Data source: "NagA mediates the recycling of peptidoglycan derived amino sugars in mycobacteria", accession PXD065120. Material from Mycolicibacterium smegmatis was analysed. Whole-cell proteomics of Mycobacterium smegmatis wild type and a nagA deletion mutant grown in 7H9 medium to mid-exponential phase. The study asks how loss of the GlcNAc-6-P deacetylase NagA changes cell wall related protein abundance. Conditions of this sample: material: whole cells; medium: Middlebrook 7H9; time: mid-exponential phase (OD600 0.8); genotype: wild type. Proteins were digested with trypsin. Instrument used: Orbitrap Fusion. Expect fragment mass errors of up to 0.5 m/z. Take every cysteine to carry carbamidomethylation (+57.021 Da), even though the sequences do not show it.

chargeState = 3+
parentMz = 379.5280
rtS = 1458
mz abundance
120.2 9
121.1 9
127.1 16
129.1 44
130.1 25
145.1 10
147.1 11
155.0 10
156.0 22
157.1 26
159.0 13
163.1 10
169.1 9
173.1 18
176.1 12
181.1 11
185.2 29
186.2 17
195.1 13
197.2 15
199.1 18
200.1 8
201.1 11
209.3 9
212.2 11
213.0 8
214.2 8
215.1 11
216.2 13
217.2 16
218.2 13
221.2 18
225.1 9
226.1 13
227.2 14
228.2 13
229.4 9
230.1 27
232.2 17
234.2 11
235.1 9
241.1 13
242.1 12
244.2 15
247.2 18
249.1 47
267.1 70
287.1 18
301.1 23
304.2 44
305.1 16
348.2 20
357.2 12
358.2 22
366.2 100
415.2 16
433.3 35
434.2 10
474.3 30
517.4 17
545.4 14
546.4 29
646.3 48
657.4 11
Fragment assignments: 304.2: y2 | 433.3: y3 | 546.4: y4 | 267.1: b2 | 366.2: b3 | 232.2: b4++ | 157.1: y1-H2O | 415.2: y3-H2O | 249.1: b2-H2O | 348.2: b3-H2O | 434.2: y3 iso1
Plausible peptides:
1. EHVPQIEER | secure
Mods: none
Elemental formula: C48H77N15O17
Theoretical neutral mass: 1135.5622 Da
Precursor mass error: -0.0 ppm
Matched intensity: 34%
Bond coverage: 6 of 8
From protein: Maltokinase (mak, A0R6D9)
Position in protein: 279-287
Taxon: Mycolicibacterium smegmatis
Order not shown by the fragments: E1-H2, E8-R9